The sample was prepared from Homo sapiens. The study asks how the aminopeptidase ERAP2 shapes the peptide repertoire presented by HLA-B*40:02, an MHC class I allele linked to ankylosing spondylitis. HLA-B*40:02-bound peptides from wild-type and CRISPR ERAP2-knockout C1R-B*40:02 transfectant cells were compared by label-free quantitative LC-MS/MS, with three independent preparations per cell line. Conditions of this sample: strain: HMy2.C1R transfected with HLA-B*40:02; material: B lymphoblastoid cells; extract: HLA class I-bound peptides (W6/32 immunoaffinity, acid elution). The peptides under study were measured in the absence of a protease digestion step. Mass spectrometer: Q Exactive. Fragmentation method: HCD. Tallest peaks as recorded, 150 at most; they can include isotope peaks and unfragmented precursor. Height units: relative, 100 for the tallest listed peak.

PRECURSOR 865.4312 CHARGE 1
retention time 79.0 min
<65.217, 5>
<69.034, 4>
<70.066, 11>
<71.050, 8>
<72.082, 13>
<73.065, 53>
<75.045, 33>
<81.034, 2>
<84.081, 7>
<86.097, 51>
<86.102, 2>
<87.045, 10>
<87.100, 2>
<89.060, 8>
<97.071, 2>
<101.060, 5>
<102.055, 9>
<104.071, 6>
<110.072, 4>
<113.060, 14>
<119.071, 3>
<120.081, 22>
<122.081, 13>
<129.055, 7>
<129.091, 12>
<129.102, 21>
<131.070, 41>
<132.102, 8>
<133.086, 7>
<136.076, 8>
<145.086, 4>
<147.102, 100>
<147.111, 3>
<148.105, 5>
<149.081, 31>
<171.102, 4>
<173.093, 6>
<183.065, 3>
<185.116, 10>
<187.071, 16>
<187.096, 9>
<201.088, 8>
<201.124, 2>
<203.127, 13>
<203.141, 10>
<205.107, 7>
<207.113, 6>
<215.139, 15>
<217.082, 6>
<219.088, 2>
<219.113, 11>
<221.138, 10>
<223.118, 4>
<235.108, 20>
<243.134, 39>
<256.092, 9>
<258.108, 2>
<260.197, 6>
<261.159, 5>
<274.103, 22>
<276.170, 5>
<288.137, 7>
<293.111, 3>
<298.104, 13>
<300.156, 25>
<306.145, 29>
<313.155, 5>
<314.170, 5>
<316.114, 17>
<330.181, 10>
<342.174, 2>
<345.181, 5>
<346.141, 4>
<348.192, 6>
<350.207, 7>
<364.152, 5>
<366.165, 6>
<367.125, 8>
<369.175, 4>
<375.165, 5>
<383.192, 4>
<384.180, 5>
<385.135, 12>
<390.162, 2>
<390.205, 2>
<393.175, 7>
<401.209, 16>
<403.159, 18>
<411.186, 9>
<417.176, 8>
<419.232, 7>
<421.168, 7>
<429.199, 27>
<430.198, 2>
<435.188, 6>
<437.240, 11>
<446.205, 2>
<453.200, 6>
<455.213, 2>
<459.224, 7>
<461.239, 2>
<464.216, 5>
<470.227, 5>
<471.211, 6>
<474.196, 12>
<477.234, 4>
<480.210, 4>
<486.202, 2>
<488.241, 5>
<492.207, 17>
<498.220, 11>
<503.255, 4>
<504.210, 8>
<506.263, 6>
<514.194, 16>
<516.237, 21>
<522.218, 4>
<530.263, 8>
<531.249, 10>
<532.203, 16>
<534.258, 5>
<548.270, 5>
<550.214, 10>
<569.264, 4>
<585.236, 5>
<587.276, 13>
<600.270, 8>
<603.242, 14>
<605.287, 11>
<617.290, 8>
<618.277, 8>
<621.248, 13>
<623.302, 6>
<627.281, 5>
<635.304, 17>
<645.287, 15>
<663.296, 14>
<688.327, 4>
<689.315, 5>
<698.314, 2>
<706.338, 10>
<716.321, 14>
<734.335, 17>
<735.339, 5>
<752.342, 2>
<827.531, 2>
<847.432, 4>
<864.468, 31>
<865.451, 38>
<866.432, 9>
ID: LEGESFAL (confidence 90%); else DAELSFAL (confidence 10%)
More than one peptide fits the precursor and some of the fragments.
Formula: C39H60N8O14
Matched intensity: 31%
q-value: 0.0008
From protein: ADP-ribosylation factor-like protein 2-binding protein (ARL2BP, Q9Y2Y0)
Location: 4-11
Precursor neutral mass: 864.424 Da
Assignments (best match):
- Imm-L/I, 86.097
- Imm-L/I isotope, 87.100
- Imm-E, 102.055
- Imm-F, 120.081
- y1, 132.102
- y2, 203.141
- a2, 215.139
- b2, 243.134
- internal GES-H2O, 256.092
- internal GES, 274.103
- internal SFA-H2O, 288.137
- internal EGE-H2O, 298.104
- b3, 300.156
- internal SFA, 306.145
- internal EGE, 316.114
- internal ESF-H2O, 346.141
- y3, 350.207
- internal ESF, 364.152
- b4-H2O, 411.186
- y4-H2O, 419.232
- b4, 429.199
- b4 isotope, 430.198
- internal ESFA, 435.188
- y4, 437.240
- b5-H2O, 498.220
- y5-H2O, 548.270
- y6-H2O, 605.287
- y6, 623.302
- a6, 635.304
- b6-H2O, 645.287
- b6, 663.296
- a7, 706.338
- b7-H2O, 716.321
- b7, 734.335
- b7 isotope, 735.339
- y7, 752.342